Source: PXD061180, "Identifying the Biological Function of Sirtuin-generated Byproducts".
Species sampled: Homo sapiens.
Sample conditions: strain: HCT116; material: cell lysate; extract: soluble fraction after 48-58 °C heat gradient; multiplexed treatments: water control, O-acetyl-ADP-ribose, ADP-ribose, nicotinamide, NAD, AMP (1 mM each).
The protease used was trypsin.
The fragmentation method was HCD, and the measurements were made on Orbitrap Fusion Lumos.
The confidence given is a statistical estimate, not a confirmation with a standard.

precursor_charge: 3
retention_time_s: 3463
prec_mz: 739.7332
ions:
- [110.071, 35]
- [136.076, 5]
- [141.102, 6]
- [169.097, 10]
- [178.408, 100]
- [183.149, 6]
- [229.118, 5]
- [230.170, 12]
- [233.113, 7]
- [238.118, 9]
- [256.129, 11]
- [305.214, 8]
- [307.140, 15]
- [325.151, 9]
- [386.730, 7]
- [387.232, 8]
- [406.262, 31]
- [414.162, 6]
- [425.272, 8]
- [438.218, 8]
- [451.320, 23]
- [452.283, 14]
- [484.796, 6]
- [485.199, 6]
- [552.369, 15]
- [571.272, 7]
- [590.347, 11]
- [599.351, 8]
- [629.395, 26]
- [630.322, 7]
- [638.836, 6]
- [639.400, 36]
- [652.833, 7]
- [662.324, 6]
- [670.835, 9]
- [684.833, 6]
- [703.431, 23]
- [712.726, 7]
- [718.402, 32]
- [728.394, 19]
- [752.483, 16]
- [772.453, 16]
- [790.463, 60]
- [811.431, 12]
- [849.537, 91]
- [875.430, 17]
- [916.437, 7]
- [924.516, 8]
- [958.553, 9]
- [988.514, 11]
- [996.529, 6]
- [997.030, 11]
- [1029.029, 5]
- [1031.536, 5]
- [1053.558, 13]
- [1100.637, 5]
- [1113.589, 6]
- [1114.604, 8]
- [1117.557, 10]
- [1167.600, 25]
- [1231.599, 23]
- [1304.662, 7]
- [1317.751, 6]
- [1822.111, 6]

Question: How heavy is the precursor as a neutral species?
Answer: Multiplying (m/z − 1.00728) by 3 gives a neutral mass of 2216.178 Da.

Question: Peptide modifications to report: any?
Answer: Yes, this peptide carries a TMTpro tag on the N-terminus, oxidation on M4 and a TMTpro tag on K13.

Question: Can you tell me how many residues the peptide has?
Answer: Number of residues: 13.

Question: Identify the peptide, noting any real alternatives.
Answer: (tmtpro)-FFEM(ox)IENHPLSTK(tmtpro)
Reliability: confident

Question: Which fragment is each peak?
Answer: y5 (849.537); y3 (639.400); imm(H) (110.071); p-CH4SO 3+ (718.402); b7-CH4SO (1167.600); y1 (451.320); b7 (1231.599); b3 (728.394); b4 (875.430); y4 (752.483); y2 (552.369); b1 (452.283); b6-CH4SO (1053.558); b4-CH4SO (811.431); b5 (988.514); b6 (1117.557); intact tag (305.214); y5 2+ (425.272); b5-CH4SO (924.516); b2 (599.351); b8-CH4SO (1304.662); y6-H2O 2+ (484.796); b8 2+ (684.833); y7 (1100.637)

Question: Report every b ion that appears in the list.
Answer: b1, b2, b3, b4, b5, b6, b7 and b8.

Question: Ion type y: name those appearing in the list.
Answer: y1, y2, y3, y4, y5 and y7.

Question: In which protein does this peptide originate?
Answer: Ubiquitin conjugation factor E4 B (UBE4B, O95155), residues 952 to 964.

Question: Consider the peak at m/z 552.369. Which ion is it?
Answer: Ion: y2. m/z: 552.369. Corresponds to the last 2 residues (TK), charge 1+.